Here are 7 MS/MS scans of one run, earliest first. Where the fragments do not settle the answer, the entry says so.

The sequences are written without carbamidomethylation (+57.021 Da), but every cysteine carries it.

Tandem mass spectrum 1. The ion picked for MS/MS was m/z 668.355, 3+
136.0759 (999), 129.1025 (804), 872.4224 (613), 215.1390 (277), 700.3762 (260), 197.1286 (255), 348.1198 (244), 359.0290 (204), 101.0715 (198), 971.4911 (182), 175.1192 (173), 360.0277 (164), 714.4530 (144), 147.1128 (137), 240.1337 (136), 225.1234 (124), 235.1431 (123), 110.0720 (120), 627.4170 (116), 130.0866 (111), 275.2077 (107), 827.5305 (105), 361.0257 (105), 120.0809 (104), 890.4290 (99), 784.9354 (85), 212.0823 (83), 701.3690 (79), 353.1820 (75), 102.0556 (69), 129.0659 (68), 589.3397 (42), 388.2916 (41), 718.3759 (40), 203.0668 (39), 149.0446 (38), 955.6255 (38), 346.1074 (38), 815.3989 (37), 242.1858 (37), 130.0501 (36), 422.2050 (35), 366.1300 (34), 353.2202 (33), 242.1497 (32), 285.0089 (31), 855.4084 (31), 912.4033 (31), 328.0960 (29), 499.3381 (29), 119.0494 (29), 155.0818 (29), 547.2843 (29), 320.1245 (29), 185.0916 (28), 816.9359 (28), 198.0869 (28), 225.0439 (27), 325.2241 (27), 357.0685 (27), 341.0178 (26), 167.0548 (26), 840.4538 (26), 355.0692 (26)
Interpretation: ELQSM(ox)ADQEKISPAALKK
Match confidence: fairly high
Other possibilities: n/a
Modifications: oxidation on M5
Calculated monoisotopic mass: 2002.0405 Da
Observed mass: 2002.043 Da
Interpreted peaks: Q immonium (101.0715) | a1+ (102.0556) | y1-H2O+ (129.1025) | y1-NH3+ (130.0866) | y1+ (147.1128) | a2+ (215.1390) | b2-H2O+ (225.1234) | y2+ (275.2077) | b3-H2O+ (353.1820) | y3+ (388.2916) | y6+ (627.4170) | y7+ (714.4530) | y15-CH4SO++ (784.9354) | y15++ (816.9359) | y8+ (827.5305) | y9+ (955.6255)

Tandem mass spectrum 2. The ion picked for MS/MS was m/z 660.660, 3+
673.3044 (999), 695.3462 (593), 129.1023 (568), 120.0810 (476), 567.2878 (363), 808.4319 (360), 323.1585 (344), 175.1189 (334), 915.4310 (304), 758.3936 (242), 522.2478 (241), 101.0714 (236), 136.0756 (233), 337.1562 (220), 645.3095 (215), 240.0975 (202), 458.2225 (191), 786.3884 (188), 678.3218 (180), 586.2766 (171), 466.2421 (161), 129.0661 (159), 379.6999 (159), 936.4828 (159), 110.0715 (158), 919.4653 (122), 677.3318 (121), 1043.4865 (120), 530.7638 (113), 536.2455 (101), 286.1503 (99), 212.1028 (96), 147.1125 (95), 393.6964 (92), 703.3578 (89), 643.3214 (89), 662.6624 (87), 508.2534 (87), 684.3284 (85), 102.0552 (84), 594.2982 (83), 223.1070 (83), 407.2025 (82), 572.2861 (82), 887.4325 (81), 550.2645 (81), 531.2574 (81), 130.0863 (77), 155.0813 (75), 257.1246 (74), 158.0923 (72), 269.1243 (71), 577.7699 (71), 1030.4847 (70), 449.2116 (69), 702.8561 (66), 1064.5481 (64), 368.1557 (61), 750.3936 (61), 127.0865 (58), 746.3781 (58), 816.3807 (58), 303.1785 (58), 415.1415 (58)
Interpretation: SYREHIEQQIQTYQR with an M+1 precursor
Match confidence: fairly high
Other possibilities: n/a
Modifications: none
Calculated monoisotopic mass: 1977.9657 Da
Observed mass: 1978.958 Da (M+1 peak)
Interpreted peaks: Q immonium (101.0714) | E immonium (102.0552) | H immonium (110.0715) | Y immonium (136.0756) | y1-NH3+ (158.0923) | y1+ (175.1189) | a2+ (223.1070) | int QQ (257.1246) | y2-NH3+ (286.1503) | y2+ (303.1785) | b5++ (337.1562) | b6++ (393.6964) | b3+ (407.2025) | y3-NH3+ (449.2116) | b7++ (458.2225) | y3+ (466.2421) | a4+ (508.2534) | b8++ (522.2478) | b4+ (536.2455) | y4-NH3+ (550.2645) | y4+ (567.2878) | b9-NH3++ (577.7699) | b9++ (586.2766) | a5+ (645.3095) | b5+ (673.3044) | y5-H2O+ (677.3318) | y5-NH3+ (678.3218) | y5+ (695.3462) | a6+ (758.3936) | b6+ (786.3884) | y6+ (808.4319) | a7+ (887.4325) | b7+ (915.4310) | y7-NH3+ (919.4653) | y7+ (936.4828) | b8+ (1043.4865) | y8+ (1064.5481)

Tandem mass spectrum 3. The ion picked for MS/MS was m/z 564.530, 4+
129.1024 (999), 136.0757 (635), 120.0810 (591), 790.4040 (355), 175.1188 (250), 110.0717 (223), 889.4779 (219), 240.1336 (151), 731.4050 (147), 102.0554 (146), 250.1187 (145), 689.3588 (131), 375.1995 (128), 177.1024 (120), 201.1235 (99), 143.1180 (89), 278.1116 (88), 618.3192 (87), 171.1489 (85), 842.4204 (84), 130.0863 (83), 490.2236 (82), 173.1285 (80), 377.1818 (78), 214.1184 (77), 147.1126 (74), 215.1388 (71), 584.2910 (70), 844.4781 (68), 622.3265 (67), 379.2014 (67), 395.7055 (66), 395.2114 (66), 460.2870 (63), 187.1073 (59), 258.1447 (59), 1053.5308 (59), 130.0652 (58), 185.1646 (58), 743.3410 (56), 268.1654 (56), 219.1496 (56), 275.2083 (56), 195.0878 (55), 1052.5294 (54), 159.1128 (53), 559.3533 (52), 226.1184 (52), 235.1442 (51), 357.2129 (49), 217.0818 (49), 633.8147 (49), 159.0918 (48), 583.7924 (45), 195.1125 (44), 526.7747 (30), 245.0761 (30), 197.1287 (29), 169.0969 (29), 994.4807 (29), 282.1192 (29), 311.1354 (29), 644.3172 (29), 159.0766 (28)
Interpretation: VAGHSLGYGFVN(deam)YVTAKDAER
Match confidence: fairly high
Other possibilities: n/a
Modifications: deamidation on N12
Calculated monoisotopic mass: 2254.1018 Da
Observed mass: 2254.091 Da
Interpreted peaks: E immonium (102.0554) | H immonium (110.0717) | F immonium (120.0810) | Y immonium (136.0757) | a2+ (143.1180) | int SL-CO (173.1285) | y1+ (175.1188) | int GH (195.0878) | int SL (201.1235) | int SLG-H2O (240.1336) | int SLG (258.1447) | int GYG (278.1116) | int GHS (282.1192) | y3+ (375.1995) | y7++ (395.7055) | y4+ (490.2236) | y9++ (526.7747) | y10++ (584.2910) | y5+ (618.3192) | b7+ (622.3265) | y11++ (633.8147) | y6+ (689.3588) | y7+ (790.4040) | b9+ (842.4204) | y8+ (889.4779) | y9+ (1052.5294) | y9+ isotope (1053.5308)

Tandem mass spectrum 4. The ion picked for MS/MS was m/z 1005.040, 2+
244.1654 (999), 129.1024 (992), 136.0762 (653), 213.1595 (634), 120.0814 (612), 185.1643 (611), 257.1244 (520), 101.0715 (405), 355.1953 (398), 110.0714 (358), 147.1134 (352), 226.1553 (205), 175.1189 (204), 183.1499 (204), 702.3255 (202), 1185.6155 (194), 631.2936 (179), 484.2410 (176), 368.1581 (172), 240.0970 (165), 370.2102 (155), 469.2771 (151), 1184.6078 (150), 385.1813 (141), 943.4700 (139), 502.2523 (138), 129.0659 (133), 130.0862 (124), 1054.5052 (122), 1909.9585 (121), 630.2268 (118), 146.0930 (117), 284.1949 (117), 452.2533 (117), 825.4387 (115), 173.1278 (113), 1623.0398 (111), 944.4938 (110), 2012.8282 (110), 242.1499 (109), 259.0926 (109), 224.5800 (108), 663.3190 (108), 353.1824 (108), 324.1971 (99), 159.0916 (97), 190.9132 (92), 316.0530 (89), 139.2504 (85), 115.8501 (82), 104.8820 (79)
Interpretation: LVAGQQQVLQQLAEEEPK with an M+1 precursor
Match confidence: fairly high
Other possibilities: n/a
Modifications: none
Calculated monoisotopic mass: 2007.0637 Da
Observed mass: 2008.065 Da (M+1 peak)
Interpreted peaks: Q immonium (101.0715) | int AG (129.0659) | y1-H2O+ (129.1024) | y1-NH3+ (130.0862) | y1+ (147.1134) | a2+ (185.1643) | b2+ (213.1595) | y2-H2O+ (226.1553) | int LQ (242.1499) | y2+ (244.1654) | int QQ (257.1244) | int EE (259.0926) | b3+ (284.1949) | y3-H2O+ (355.1953) | int LQQ (370.2102) | int QQQ (385.1813) | b5-NH3+ (452.2533) | b5+ (469.2771) | y4-H2O+ (484.2410) | y4+ (502.2523) | y5+ (631.2936) | y6+ (702.3255) | y14-H2O++ (825.4387) | y8+ (943.4700) | y9-NH3+ (1054.5052) | y10+ (1184.6078) | y10+ isotope (1185.6155)

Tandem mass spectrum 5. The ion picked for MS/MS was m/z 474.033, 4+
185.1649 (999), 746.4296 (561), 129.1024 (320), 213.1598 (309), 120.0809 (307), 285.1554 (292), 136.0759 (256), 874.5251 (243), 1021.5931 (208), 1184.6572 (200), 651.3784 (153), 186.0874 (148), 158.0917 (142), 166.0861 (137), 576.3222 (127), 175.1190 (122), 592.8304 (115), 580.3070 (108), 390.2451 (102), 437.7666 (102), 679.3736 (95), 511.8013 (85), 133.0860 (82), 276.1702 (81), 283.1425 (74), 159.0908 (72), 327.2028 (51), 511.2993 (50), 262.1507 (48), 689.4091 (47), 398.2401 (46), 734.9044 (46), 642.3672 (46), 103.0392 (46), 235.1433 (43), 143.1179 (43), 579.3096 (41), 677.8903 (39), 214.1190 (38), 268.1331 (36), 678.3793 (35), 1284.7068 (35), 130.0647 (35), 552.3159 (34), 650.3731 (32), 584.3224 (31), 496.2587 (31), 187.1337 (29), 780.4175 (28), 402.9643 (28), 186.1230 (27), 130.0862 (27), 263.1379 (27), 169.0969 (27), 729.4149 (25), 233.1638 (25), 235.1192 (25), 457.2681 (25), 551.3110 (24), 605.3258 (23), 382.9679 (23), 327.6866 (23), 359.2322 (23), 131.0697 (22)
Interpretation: LVLVNAVYFKGLWKSR
Match confidence: high
Other possibilities: n/a
Modifications: none
Calculated monoisotopic mass: 1892.1036 Da
Observed mass: 1892.103 Da
Interpreted peaks: F immonium (120.0809) | Y immonium (136.0759) | y1-NH3+ (158.0917) | W immonium (159.0908) | y1+ (175.1190) | a2+ (185.1649) | int NA (186.0874) | int KG (186.1230) | b2+ (213.1598) | int VN (214.1190) | int VY-CO (235.1433) | y2+ (262.1507) | int VY (263.1379) | int FK (276.1702) | int VNA (285.1554) | int LVN (327.2028) | y3+ (390.2451) | int LVNA (398.2401) | y7++ (437.7666) | int YFKG (496.2587) | y8++ (511.2993) | y4+ (576.3222) | y9-NH3++ (584.3224) | y9++ (592.8304) | y10++ (642.3672) | y11++ (677.8903) | y5+ (689.4091) | y12++ (734.9044) | y6+ (746.4296) | y7+ (874.5251) | y8+ (1021.5931) | y9+ (1184.6572)

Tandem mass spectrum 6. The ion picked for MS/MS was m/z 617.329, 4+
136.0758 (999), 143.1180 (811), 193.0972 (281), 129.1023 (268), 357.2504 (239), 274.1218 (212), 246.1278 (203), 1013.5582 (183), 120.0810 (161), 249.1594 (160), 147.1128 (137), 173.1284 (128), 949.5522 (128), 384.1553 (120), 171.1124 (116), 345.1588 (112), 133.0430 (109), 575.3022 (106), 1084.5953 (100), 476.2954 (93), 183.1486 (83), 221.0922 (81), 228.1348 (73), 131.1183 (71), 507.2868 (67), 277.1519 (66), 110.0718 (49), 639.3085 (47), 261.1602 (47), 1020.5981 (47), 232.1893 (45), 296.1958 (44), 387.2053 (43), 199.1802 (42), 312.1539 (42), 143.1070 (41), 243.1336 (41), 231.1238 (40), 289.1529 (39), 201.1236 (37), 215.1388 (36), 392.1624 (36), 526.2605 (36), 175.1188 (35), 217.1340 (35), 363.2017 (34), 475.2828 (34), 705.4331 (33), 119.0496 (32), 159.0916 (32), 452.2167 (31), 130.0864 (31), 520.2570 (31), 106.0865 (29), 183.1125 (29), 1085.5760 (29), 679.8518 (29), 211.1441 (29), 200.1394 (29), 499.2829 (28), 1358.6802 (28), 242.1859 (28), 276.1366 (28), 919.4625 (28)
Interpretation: GIGYYLESLLCLAPFM(ox)KHPLK
Match confidence: fairly high
Other possibilities: n/a
Modifications: oxidation on M16
Calculated monoisotopic mass: 2465.2851 Da
Observed mass: 2465.287 Da
Interpreted peaks: H immonium (110.0718) | F immonium (120.0810) | y1-H2O+ (129.1023) | y1-NH3+ (130.0864) | C(cam) immonium (133.0430) | Y immonium (136.0758) | a2+ (143.1180) | y1+ (147.1128) | b2+ (171.1124) | int SL-CO (173.1284) | int SL-H2O (183.1125) | int PL-CO (183.1486) | int GY-CO (193.0972) | a3+ (200.1394) | int SL (201.1236) | int PL (211.1441) | int LE-CO (215.1388) | int GY (221.0922) | b3+ (228.1348) | y2-H2O+ (242.1859) | int LE (243.1336) | int LC-CO (246.1278) | int LC (274.1218) | int M(ox)K (276.1366) | int CLA (345.1588) | y3+ (357.2504) | int GYY (384.1553) | int LLC (387.2053) | int PFM(ox) (392.1624) | y8-CH4SO++ (475.2828) | y4-H2O+ (476.2954) | y8++ (507.2868) | int PFM(ox)K (520.2570) | y8+ (1013.5582) | y9-CH4SO+ (1020.5981) | y9+ (1084.5953)

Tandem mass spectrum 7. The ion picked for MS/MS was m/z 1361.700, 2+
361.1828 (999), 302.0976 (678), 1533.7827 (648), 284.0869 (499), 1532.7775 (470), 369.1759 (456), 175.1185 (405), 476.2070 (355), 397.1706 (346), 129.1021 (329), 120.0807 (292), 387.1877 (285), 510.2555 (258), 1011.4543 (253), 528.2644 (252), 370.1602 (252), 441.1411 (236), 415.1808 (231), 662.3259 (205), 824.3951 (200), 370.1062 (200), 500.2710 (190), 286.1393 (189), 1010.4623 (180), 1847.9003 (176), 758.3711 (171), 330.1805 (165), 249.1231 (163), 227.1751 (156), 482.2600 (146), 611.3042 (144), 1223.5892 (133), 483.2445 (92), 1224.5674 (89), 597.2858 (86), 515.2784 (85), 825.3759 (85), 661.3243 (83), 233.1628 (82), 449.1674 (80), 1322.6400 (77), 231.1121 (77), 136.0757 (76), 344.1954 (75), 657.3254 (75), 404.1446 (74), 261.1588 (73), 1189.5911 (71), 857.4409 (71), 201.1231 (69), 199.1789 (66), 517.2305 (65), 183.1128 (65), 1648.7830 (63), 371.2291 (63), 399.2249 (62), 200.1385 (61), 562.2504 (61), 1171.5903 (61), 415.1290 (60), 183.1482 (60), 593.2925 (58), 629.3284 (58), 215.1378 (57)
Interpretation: EGDLLFTVAKDPIVNVWYSVNGER with an M+1 precursor
Match confidence: medium
Other possibilities: EGDLLFTVAKDPIVNVWYSVN(deam)GER (very low)
Observed mass: 2721.385 Da (M+1 peak)
Interpreted peaks (best match): F immonium (120.0807) | Y immonium (136.0757) | y1+ (175.1185) | int TV-H2O (183.1128) | int LL-CO (199.1789) | int AK (200.1385) | int TV (201.1231) | int LL (227.1751) | int FT-H2O (231.1121) | int LF-CO (233.1628) | int FT (249.1231) | int LF (261.1588) | b3-H2O+ (284.0869) | int GDL (286.1393) | b3+ (302.0976) | y3+ (361.1828) | a4+ (387.1877) | b4-H2O+ (397.1706) | int GDLL (399.2249) | b4+ (415.1808) | a5+ (500.2710) | b5-H2O+ (510.2555) | b5+ (528.2644) | b6-H2O+ (657.3254) | y6+ (661.3243) | y6+ isotope (662.3259) | b7-H2O+ (758.3711) | y7+ (824.3951) | b8-H2O+ (857.4409) | y8+ (1010.4623) | b11-H2O+ (1171.5903) | b11+ (1189.5911) | y10+ (1223.5892) | y11+ (1322.6400) | y13+ (1532.7775) | y13+ isotope (1533.7827)

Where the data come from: The sample was sourced from Homo sapiens. Conditions of this sample: material: fibroblast cells; treatment: interleukin 1-beta; extract: nuclear protein fraction; method: data-dependent LC-MS/MS, Q Exactive, label-free. Digested with trypsin. Fragmented by HCD.